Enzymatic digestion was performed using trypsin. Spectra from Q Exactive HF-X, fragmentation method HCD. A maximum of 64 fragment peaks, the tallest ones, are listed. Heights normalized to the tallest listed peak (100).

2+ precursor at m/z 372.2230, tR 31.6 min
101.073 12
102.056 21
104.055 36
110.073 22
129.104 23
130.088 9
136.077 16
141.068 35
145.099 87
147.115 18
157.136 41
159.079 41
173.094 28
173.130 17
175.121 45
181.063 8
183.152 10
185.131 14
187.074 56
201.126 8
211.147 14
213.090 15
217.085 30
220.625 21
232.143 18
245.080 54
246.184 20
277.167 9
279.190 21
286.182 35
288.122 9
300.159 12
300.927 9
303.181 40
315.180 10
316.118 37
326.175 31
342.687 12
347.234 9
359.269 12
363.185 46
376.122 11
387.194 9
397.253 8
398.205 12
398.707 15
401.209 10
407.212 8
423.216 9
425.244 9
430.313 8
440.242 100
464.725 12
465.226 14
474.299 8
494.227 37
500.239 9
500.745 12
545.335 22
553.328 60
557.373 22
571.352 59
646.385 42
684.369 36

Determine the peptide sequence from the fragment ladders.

Precursor (2+) at m/z 372.2230: neutral mass 742.431 Da.

Stepping through the y ions from the C-terminus, beginning from water plus a proton (19.018):
y1 147.115: +128.097 = K
y2 246.184: +99.069 = V
y3 359.269: +113.085 = L/I
y4 474.299: +115.030 = D
y5 571.352: +97.053 = P
The gap from the last y ion to the whole peptide (MH+) is 172.09, which corresponds to a gap, perhaps A + T

The steps fix [172.09]PDLVK, where a mass stands for residues that they leave open. Mass does not tell L from I, so L stands for either.

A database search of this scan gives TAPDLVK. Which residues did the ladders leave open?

Gap 172.09 -> TA (172.085)
The peptide's calculated mass is 742.423 Da.

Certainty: near certain, 98%
Peak labels: y1 147.115 | y2 246.184 | y3 359.269 | y4 474.299 | y5 571.352 | y5^2 286.182 | b2 173.094 | y1-H2O 129.104 | y1-NH3 130.088 | a2 145.099 | internal PDL 326.175 | internal PDLV 425.244
Probable second peptide in the scan: LADEMIHQR [z=3] - y1 175.121 | b2 185.131 | b3 300.159 | y2 303.181 | y3 440.242 | y4 553.328 | y5 684.369